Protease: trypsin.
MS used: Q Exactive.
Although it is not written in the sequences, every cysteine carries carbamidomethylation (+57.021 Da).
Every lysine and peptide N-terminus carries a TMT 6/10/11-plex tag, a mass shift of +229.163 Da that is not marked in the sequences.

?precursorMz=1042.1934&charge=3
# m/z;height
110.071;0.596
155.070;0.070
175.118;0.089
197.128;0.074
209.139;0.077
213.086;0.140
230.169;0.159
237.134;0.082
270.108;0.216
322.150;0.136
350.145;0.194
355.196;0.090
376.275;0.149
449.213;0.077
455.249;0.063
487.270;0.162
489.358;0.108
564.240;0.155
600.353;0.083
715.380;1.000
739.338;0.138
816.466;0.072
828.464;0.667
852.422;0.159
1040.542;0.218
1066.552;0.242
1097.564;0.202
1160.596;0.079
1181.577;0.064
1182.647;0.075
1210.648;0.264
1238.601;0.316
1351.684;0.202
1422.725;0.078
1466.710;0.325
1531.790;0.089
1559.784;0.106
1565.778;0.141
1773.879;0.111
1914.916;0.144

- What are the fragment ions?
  {"175.118": "y1", "739.338": "y7", "852.422": "y8", "1066.552": "y10", "1181.577": "y11", "1238.601": "y12", "1351.684": "y13", "1466.710": "y14", "1565.778": "y15", "1914.916": "y18", "487.270": "b3", "600.353": "b4", "715.380": "b5", "828.464": "b6", "1040.542": "b8", "1097.564": "b9", "1210.648": "b10", "1422.725": "b12", "1559.784": "b13", "1773.879": "b15", "1182.647": "a10", "1531.790": "a13", "209.139": "internal HV-CO", "213.086": "internal PD", "237.134": "internal HV", "270.108": "internal PDG", "350.145": "internal PDH", "449.213": "internal PDHV", "564.240": "internal PDHVD", "110.071": "immonium H", "230.169": "intact tag"}

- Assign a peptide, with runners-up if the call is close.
  GAEIDIPDGLPDHVDLGDTILSTMGSTR
Estimated probability: 99%
Competing matches: nothing close

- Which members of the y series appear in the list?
  y1, y7, y8, y10, y11, y12, y13, y14, y15 and y18.